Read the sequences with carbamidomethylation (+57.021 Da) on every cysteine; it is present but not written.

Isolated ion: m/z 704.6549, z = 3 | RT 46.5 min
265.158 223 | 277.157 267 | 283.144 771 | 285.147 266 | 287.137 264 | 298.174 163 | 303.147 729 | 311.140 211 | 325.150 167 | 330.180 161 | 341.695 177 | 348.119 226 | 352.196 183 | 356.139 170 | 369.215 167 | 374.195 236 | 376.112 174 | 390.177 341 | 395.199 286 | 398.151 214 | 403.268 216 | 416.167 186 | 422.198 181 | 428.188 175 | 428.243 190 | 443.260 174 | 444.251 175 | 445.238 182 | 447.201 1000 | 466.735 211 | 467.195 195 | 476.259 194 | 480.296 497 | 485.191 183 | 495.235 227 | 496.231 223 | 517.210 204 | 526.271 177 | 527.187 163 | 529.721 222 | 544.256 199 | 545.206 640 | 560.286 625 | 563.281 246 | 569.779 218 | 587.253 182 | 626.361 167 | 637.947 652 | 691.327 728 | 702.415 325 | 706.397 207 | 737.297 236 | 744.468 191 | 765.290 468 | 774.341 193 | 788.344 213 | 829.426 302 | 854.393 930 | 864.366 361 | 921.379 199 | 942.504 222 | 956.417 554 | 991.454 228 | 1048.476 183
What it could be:
  TVPASCEGYVGHYMLGSHF (secure)
Mods: only the fixed ones; Theoretical neutral mass: 2110.9241 Da; Bond coverage: 11 of 18; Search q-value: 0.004; From protein: Stem 28 kDa glycoprotein (LOC123449954, A0A8I6YBA2); Residues: 80-98; Termini: one end was not made by the enzyme
Ions assigned: 303.15 = y_2 +HF, 390.18 = y_3 +S, 447.20 = y_4 +G, 560.29 = y_5 +L, 691.33 = y_6 +M, 854.39 = y_7 +Y, 991.45 = y_8 +H, 496.23 = y_8²⁺, 1048.48 = y_9 +G, 956.42 = y_17²⁺, 637.95 = y_17³⁺, 298.17 = b_3 +TVP, 369.22 = b_4 +A, 545.21 = internal PASCE

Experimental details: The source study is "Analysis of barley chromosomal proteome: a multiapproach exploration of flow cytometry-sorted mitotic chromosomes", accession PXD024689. The sample analysed here came from Hordeum vulgare. Experimental condition: strain: Morex. Protease used: trypsin. Data acquired on maXis.